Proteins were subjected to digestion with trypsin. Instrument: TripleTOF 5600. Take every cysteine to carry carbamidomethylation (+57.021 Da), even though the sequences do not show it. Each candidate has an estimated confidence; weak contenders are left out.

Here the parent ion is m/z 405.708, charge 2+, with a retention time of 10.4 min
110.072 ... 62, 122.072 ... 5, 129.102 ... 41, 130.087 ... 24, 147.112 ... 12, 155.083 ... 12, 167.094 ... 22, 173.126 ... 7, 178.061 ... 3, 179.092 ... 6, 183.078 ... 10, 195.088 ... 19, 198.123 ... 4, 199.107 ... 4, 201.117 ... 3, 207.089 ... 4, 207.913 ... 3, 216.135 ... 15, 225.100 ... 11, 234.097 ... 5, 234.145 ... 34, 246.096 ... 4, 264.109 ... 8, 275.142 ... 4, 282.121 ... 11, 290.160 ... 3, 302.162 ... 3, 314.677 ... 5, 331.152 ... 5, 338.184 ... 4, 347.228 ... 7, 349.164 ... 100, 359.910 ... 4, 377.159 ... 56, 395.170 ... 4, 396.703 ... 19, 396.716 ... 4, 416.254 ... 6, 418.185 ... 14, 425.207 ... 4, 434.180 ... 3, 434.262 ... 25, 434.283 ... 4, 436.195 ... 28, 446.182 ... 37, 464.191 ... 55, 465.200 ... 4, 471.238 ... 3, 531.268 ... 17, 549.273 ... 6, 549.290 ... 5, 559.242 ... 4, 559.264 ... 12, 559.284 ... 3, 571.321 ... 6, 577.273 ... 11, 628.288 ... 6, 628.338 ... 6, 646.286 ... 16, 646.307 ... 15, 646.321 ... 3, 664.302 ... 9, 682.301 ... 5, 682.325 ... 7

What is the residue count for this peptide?
8 residues long.

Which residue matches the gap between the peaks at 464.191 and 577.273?
A gap of 113.082 fits leucine or isoleucine (L/I), residue mass 113.084.

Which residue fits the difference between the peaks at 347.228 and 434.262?
The two peaks differ by 87.034; this matches serine (S), residue mass 87.032.

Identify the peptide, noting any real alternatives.
- [-17.0265]-QAGHSLSK	0.99

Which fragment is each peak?
147.112: y1 | 234.145: y2 | 347.228: y3 | 434.262: y4 | 571.321: y5 | 628.338: y6 | 314.677: y6^2+ | 183.078: b2 | 377.159: b4 | 464.191: b5 | 577.273: b6 | 664.302: b7 | 129.102: y1-18 | 130.087: y1-17 | 216.135: y2-18 | 416.254: y4-18 | 446.182: b5-18 | 559.264: b6-18 | 646.286: b7-18 | 155.083: a2 | 349.164: a4 | 436.195: a5 | 396.703: parent-18^2+ | 167.094: int. GH-28 | 195.088: int. GH | 207.089: int. HS-18 | 225.100: int. HS | 264.109: int. GHS-18 | 282.121: int. GHS | 338.184: int. HSL | 110.072: H immonium

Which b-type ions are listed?
b2, b4, b5, b6 and b7.

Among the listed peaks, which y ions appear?
y1, y2, y3, y4, y5 and y6.